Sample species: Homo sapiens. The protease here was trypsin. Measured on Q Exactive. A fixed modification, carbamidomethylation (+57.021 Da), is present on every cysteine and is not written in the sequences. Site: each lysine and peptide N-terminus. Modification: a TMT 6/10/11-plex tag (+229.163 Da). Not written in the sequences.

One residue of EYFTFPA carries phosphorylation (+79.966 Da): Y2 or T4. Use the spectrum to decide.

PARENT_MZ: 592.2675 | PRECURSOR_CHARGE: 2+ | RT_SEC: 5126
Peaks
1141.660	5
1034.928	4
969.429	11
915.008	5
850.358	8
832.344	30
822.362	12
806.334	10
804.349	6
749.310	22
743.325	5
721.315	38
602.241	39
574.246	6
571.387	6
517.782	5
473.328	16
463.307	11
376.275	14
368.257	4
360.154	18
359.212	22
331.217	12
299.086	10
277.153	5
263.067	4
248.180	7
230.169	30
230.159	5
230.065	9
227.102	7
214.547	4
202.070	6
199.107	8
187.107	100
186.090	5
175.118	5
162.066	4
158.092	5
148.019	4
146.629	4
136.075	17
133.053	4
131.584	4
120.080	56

Supporting ion data: b2 at 602.241 and b3 at 749.310. Fit: Y2, not T4. The site is Y2: EY(ph)FTFPA.

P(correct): 0.98
Marked peaks: 120.080: immonium F; 136.075: immonium Y; 187.107: y2; 230.169: cleaved tag; 331.217: a1; 359.212: b1; 574.246: a2; 602.241: b2; 721.315: a3; 749.310: b3; 822.362: a4; 832.344: b4-H2O; 850.358: b4